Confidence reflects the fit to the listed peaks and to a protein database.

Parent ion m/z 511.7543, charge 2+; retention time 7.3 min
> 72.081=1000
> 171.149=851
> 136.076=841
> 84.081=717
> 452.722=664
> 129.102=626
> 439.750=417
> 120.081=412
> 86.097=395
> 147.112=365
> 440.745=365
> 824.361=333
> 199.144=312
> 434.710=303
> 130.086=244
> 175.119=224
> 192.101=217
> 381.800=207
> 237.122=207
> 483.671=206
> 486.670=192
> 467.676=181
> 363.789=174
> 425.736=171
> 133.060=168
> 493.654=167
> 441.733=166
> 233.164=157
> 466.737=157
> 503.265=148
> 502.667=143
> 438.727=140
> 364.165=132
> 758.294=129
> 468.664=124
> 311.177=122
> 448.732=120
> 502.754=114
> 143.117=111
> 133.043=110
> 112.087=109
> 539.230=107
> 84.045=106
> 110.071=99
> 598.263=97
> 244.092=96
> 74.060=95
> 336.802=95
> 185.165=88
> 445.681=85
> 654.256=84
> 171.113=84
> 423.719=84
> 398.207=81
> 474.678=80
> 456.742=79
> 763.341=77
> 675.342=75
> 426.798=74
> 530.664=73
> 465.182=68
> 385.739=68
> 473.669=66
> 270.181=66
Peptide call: VVAVDC[Cysteinyl]GIK
Reliability: 70%
Other possibilities: none of these (30%)
Neutral mass: 1021.494 Da
Annotation:
> 72.081=1000 <immonium V>
> 171.149=851 <a2>
> 136.076=841 <n/a>
> 84.081=717 <immonium K-NH3>
> 452.722=664 <n/a>
> 129.102=626 <y1-H2O>
> 439.750=417 <n/a>
> 120.081=412 <n/a>
> 86.097=395 <immonium L/I>
> 147.112=365 <y1>
> 440.745=365 <n/a>
> 824.361=333 <y7>
> 199.144=312 <b2>
> 434.710=303 <n/a>
> 130.086=244 <y1-NH3>
> 175.119=224 <n/a>
> 192.101=217 <n/a>
> 381.800=207 <n/a>
> 237.122=207 <n/a>
> 483.671=206 <n/a>
> 486.670=192 <n/a>
> 467.676=181 <n/a>
> 363.789=174 <n/a>
> 425.736=171 <n/a>
> 133.060=168 <n/a>
> 493.654=167 <n/a>
> 441.733=166 <n/a>
> 233.164=157 <n/a>
> 466.737=157 <n/a>
> 503.265=148 <n/a>
> 502.667=143 <n/a>
> 438.727=140 <n/a>
> 364.165=132 <n/a>
> 758.294=129 <n/a>
> 468.664=124 <n/a>
> 311.177=122 <n/a>
> 448.732=120 <n/a>
> 502.754=114 <n/a>
> 143.117=111 <n/a>
> 133.043=110 <n/a>
> 112.087=109 <n/a>
> 539.230=107 <y4>
> 84.045=106 <n/a>
> 110.071=99 <n/a>
> 598.263=97 <n/a>
> 244.092=96 <n/a>
> 74.060=95 <n/a>
> 336.802=95 <n/a>
> 185.165=88 <n/a>
> 445.681=85 <n/a>
> 654.256=84 <y5>
> 171.113=84 <n/a>
> 423.719=84 <n/a>
> 398.207=81 <n/a>
> 474.678=80 <n/a>
> 456.742=79 <n/a>
> 763.341=77 <n/a>
> 675.342=75 <n/a>
> 426.798=74 <n/a>
> 530.664=73 <n/a>
> 465.182=68 <n/a>
> 385.739=68 <n/a>
> 473.669=66 <n/a>
> 270.181=66 <b3>

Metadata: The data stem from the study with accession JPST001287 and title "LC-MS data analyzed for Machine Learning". The biological source of the sample is Mus musculus. enzyme=trypsin. Data acquired on Q Exactive.